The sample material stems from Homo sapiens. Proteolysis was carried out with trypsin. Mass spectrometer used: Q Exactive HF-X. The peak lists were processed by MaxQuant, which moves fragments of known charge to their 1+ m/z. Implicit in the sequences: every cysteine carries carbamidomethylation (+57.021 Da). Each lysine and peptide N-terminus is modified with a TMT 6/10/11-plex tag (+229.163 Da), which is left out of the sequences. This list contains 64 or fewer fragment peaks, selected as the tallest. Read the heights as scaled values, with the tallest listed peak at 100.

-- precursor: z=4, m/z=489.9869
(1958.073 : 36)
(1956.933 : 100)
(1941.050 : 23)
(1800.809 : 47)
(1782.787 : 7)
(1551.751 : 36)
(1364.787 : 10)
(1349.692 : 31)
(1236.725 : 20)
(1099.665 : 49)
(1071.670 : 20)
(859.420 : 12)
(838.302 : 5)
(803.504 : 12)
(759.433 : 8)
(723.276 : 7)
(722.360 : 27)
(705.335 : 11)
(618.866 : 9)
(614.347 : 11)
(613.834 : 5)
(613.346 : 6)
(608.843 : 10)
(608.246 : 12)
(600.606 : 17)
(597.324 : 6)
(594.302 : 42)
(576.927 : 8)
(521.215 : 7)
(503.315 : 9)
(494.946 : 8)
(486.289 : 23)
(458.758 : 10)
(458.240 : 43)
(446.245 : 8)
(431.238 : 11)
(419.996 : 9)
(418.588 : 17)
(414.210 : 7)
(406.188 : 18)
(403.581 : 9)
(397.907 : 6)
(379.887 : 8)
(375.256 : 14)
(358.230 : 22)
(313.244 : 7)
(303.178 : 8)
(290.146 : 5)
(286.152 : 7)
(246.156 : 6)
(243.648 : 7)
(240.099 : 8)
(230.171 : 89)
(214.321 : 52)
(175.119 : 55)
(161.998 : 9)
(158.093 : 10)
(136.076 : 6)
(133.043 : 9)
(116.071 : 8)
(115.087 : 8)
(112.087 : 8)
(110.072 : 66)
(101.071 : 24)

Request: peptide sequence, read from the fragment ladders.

In neutral form, the 4+ precursor at m/z 489.9869 has a mass of 1955.918 Da.

y-ion series, C-terminus onward, starting at 19.018 (water plus a proton):
y1 175.119: +156.101 = R
y2 246.156: +71.037 = A
y3 406.188: +160.032 = C(+57.02)
y4 521.215: +115.027 = D
y5 608.246: +87.031 = S
y6 723.276: +115.030 = D
y7 838.302: +115.026 = D
What is left from the last y ion to MH+: 1118.62 = residues not identified by this step

We read the b series from the N-terminus, starting from a proton (1.007):
b2 446.245: +445.238 = tentatively D + T, or E + S, after taking off the terminal +229.16, order unknown
b3 803.504: +357.259 = K(+229.16)
b? 1349.692: +546.188 = residues not identified by this step
b? 1551.751: +202.059 = tentatively A + M, or D + S, order unknown
From: last b ion; to: whole peptide (MH+ - H2O); difference: 387.16 = residues not identified by this step

b 803.504 plus y 838.302 differs from the neutral mass plus two protons by 316.13 = tentatively C(+57.02) + R, order unknown

Putting the steps together: <gap 445.238>K<gap 316.13>DDSDCAR. This is not a full sequence.

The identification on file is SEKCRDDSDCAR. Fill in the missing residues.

- [+229.1629]-SE: calculated 445.238, observed 445.238
- C[+57.0215]R: calculated 316.132, observed 316.13
Peptide mass: 1955.920 Da (calculated).

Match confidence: near certain, 99%
Peaks accounted for: 1956.933 [parent], 230.171 [intact tag], 175.119 [y1], 1551.751 [b9], 1349.692 [b7], 406.188 [y3], 608.246 [y5], 803.504 [b3], 158.093 [y1-17], 133.043 [imm C(cam)], 446.245 [b2], 112.087 [imm R-17], 521.215 [y4], 723.276 [y6], 246.156 [y2], 838.302 [y7]